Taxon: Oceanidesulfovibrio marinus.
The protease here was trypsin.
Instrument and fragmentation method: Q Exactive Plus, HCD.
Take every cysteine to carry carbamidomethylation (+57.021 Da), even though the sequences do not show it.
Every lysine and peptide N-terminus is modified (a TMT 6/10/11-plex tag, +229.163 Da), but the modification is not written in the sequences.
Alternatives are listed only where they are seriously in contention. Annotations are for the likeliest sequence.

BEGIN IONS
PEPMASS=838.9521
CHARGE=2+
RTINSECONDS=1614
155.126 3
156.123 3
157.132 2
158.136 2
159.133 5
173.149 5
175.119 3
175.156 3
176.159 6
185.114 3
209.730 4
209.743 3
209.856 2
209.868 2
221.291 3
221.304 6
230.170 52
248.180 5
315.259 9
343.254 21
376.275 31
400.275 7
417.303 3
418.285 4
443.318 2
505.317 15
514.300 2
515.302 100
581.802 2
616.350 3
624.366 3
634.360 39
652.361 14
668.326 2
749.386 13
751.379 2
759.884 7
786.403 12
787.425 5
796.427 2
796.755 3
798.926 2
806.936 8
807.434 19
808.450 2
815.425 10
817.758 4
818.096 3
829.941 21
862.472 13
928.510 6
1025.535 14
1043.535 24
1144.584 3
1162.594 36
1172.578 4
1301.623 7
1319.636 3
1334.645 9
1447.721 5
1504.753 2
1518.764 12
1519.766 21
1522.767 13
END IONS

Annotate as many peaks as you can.
376.275  y1
505.317  y2
634.360  y3
749.386  y4
862.472  y5
1025.535  y6
1162.594  y7
581.802  y7²⁺
1334.645  y9
343.254  b1
400.275  b2
515.302  b3
652.361  b4
815.425  b5
928.510  b6
1043.535  b7
1172.578  b8
1301.623  b9
616.350  y3-H2O
1144.584  y7-H2O
315.259  a1
624.366  a4
787.425  a5
829.941  p-H2O²⁺
230.170  tag ion

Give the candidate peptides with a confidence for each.
1) LGDHYLDEEK, probability 99%